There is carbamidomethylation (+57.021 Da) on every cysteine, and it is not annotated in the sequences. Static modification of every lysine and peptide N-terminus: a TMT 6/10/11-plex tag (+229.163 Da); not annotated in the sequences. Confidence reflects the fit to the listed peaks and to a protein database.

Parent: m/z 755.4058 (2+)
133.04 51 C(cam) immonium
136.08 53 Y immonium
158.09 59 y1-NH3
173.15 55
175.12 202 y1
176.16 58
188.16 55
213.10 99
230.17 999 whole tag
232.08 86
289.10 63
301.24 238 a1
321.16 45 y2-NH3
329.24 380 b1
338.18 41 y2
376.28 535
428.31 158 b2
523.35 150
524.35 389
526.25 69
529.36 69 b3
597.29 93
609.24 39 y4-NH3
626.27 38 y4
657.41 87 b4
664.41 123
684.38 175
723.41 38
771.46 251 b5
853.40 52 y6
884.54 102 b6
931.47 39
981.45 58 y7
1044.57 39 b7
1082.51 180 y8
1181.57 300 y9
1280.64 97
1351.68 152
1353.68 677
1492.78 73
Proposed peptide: VVTQNICQYR (high)
Formula: C62[13C]4H109N18[15N]O19S | Intensity explained: 53% | Bond coverage: 9 of 9 | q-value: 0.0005 | Taxon: Homo sapiens | Observed mass: 1508.797 Da | Residues whose order the peaks leave open: none

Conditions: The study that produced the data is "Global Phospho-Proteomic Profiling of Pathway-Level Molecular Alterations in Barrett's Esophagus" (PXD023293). The sample is from Homo sapiens. Conditions of this sample: material: esophageal biopsy; multiplexed: Barrett's esophagus, paired adjacent normal and non-Barrett's control biopsies. Digestion was done with trypsin. What were the spectra measured on? Q Exactive HF-X. Processing: isotope clusters collapsed and converted to charge 1; other peaks left as measured.